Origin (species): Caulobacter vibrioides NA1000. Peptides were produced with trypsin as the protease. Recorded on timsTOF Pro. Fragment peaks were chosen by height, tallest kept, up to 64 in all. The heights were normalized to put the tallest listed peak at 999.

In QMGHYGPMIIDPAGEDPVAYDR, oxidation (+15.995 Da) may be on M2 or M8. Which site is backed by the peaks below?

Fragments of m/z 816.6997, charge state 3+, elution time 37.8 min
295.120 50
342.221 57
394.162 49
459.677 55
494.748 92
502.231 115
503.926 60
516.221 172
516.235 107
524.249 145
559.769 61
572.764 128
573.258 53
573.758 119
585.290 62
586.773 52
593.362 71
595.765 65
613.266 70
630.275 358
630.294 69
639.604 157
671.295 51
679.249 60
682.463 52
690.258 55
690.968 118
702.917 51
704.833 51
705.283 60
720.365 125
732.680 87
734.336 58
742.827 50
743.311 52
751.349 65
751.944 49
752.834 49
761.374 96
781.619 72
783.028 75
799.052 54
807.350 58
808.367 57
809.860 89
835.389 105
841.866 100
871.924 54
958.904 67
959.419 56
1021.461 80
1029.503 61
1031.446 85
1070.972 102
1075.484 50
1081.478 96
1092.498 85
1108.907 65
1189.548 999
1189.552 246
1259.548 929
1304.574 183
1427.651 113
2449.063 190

M2 carries the modification: QM[Oxidation]GHYGPMIIDPAGEDPVAYDR. M2, not M8, is consistent with b7++ at 394.162 and b6 at 690.258.

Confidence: 0.90
Other possibilities: QMGHYGPM[Oxidation]IIDPAGEDPVAYDR, probability 0.10
Annotated peaks (top candidate):
394.162: b7++
459.677: b8++
502.231: y9-H2O++
516.221: b9++
524.249: y4
572.764: b10++
586.773: y11-NH3++
630.275: b11++
690.258: b6
720.365: y6
734.336: b14-NH3++
742.827: b14++
807.350: b15++
835.389: y7
1021.461: y9
1031.446: b9
1070.972: b20-H2O++
1075.484: y10-NH3
1092.498: y10
1189.548: y11
1259.548: b11
1304.574: y12
1427.651: b13